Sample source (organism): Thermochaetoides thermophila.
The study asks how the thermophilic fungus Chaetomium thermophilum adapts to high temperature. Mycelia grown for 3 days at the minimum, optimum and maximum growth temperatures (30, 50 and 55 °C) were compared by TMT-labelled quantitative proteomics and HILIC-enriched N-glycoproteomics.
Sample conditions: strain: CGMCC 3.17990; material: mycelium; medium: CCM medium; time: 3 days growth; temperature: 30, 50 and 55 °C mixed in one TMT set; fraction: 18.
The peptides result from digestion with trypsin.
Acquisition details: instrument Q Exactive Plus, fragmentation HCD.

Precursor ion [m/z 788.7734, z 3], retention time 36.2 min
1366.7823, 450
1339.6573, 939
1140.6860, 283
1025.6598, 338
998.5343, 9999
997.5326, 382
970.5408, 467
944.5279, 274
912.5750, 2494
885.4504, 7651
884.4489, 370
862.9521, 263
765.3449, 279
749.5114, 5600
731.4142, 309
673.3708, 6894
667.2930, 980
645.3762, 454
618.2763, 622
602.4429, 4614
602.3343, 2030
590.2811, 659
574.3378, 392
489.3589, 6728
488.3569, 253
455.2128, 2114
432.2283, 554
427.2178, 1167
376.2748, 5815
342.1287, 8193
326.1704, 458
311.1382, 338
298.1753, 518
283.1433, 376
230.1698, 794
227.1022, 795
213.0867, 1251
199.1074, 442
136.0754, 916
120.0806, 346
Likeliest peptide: [TMT6plex]-SN[Deamidated]GLAPDIPEDLYFLIK[TMT6plex] - confident
Calculated mass: 2363.3030 Da
Cleavages seen: 12 of 16
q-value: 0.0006
Species: Chaetomium thermophilum
Neutral mass: 2363.298 Da
Order not fixed by the main ion series: S1-N2, G3-L4, P6-D7, P9-E10
Assigned peaks:
376.2748  y(1)
489.3589  y(2)
602.4429  y(3)
749.5114  y(4)
912.5750  y(5)
1025.6598  y(6)
1140.6860  y(7)
1366.7823  y(9)
432.2283  b(2)
602.3343  b(4)
673.3708  b(5)
885.4504  b(7)
998.5343  b(8)
1339.6573  b(11)
574.3378  a(4)
645.3762  a(5)
970.5408  a(8)
199.1074  internal PE-CO
213.0867  internal PD
227.1022  internal PE
283.1433  internal YF-CO
311.1382  internal YF
326.1704  internal PDI
342.1287  internal PED
455.2128  internal DIPE
618.2763  internal PEDLY
667.2930  internal PDIPED
765.3449  internal PEDLYF
120.0806  immonium F
136.0754  immonium Y
230.1698  tag ion